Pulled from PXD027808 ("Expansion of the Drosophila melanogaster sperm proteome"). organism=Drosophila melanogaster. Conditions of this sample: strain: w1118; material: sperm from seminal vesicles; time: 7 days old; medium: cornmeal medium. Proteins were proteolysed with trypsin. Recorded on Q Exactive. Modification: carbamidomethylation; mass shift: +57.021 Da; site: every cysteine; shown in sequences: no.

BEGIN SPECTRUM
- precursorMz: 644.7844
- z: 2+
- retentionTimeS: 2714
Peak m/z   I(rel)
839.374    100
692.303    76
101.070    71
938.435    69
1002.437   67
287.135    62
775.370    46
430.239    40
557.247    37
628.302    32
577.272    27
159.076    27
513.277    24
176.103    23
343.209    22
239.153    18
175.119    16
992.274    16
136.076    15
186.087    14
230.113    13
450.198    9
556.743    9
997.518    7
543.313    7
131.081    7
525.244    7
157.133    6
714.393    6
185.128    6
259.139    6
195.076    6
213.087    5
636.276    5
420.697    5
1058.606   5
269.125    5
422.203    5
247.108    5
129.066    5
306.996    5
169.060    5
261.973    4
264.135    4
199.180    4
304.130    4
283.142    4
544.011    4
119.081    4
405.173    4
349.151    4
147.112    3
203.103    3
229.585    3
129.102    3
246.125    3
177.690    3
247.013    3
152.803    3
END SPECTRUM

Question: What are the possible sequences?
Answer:
* TGQYFDM(ox)SPAR	confident

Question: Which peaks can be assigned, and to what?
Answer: 175.119 is y_1+ | 343.209 is y_3+ | 430.239 is y_4+ | 577.272 is y_5+ | 692.303 is y_6+ | 839.374 is y_7+ | 1002.437 is y_8+ | 159.076 is b_2+ | 287.135 is b_3+ | 450.198 is b_4+ | 513.277 is y_5-CH4SO+ | 628.302 is y_6-CH4SO+ | 775.370 is y_7-CH4SO+ | 938.435 is y_8-CH4SO+ | 556.743 is y_9-H2O++ | 269.125 is b_3-H2O+ | 131.081 is a_2+ | 259.139 is a_3+ | 422.203 is a_4+ | 636.276 is prec-NH3++ | 186.087 is int(GQ) | 349.151 is int(GQY) | 101.070 is imm(Q) | 136.076 is imm(Y)

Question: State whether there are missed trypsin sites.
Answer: It has none.